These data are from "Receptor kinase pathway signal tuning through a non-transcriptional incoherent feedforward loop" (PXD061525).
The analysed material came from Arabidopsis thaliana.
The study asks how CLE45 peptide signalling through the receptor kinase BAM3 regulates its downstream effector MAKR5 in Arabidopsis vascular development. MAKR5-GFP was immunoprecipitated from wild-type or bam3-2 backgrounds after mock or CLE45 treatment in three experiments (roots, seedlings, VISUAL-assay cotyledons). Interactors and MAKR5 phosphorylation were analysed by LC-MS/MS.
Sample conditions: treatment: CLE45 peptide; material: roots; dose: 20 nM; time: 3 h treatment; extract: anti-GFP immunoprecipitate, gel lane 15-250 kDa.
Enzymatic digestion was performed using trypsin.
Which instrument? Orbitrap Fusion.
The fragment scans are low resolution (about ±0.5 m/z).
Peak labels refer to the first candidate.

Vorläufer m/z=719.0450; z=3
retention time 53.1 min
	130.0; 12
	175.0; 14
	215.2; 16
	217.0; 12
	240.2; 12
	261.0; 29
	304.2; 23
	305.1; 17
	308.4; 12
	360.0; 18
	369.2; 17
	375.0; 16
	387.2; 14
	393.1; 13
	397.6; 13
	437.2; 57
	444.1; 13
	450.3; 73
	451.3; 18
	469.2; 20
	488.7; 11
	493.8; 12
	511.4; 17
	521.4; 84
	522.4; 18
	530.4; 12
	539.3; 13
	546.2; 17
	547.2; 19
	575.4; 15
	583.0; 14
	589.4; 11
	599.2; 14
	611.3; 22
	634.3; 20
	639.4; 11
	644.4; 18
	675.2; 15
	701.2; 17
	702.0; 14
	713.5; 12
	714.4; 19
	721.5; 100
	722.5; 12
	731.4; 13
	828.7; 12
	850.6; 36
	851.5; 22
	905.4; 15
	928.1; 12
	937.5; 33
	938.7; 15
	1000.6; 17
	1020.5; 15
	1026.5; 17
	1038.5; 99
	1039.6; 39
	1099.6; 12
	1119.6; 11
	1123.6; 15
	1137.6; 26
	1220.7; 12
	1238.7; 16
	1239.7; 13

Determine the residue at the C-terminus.
Arginine, i.e. R.

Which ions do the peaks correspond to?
{"175.0": "y1", "393.1": "y3", "450.3": "y4", "521.4": "y5", "634.3": "y6", "721.5": "y7", "850.6": "y8", "937.5": "y9", "1038.5": "y10", "1137.6": "y11", "1238.7": "y12", "644.4": "b6", "731.4": "b7", "304.2": "y2-H2O", "714.4": "b7-NH3", "1000.6": "b9-H2O", "1099.6": "b10-H2O", "261.0": "b2 or y5++", "451.3": "y4 13C", "522.4": "y5 13C", "722.5": "y7 13C", "851.5": "y8 13C", "938.7": "y9 13C", "1039.6": "y10 13C", "1239.7": "y12 13C"}

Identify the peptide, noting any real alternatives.
LFVGNLSWTVTSESLAGAFR
ID confidence: very strong, 99%